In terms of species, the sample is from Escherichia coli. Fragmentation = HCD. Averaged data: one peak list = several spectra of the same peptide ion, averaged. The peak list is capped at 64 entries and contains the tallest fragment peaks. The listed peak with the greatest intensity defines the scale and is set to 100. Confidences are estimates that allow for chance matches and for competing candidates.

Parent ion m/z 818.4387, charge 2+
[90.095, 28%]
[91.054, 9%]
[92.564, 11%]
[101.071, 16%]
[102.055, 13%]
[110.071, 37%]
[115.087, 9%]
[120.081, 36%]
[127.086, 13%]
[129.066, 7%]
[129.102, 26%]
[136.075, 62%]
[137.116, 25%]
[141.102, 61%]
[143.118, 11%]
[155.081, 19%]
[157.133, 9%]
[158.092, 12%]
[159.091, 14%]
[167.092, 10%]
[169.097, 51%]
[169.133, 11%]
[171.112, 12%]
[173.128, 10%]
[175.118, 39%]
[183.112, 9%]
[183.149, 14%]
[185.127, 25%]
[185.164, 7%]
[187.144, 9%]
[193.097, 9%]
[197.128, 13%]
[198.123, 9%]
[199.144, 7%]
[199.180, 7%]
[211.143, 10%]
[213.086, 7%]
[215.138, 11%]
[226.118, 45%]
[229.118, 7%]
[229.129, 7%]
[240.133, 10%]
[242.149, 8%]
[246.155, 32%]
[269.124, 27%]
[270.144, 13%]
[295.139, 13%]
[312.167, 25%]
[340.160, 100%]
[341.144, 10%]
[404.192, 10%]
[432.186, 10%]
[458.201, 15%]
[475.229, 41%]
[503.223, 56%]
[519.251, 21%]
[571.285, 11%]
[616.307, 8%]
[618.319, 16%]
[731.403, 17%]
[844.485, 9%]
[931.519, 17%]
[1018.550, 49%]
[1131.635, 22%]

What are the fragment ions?
175.12 [y1 +R], 246.16 [y2 +A], 519.25 [y5 +GSE], 731.40 [y7 +LV], 844.49 [y8 +L], 931.52 [y9 +S], 1131.64 [y11 +LS], 171.11 [b2 +A[+42.0470]G], 618.32 [b6], 1018.55 [b10], 158.09 [y1-NH3], 229.13 [y2-NH3], 143.12 [a2], 102.06 [immonium E], 136.08 [immonium Y]

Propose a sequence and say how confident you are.
1) A[+42.0470]GGNYLSSLLVGSEAR: 99%

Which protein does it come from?
Branched-chain-amino-acid aminotransferase (ilvE, P0AB80), residues 161 to 176.

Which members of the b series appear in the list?
b2, b6 and b10.

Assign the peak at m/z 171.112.
The signal at m/z 171.112 corresponds to b2, namely the first 2 residues (AG), charge 1+.

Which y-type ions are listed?
y1, y2, y5, y7, y8, y9 and y11.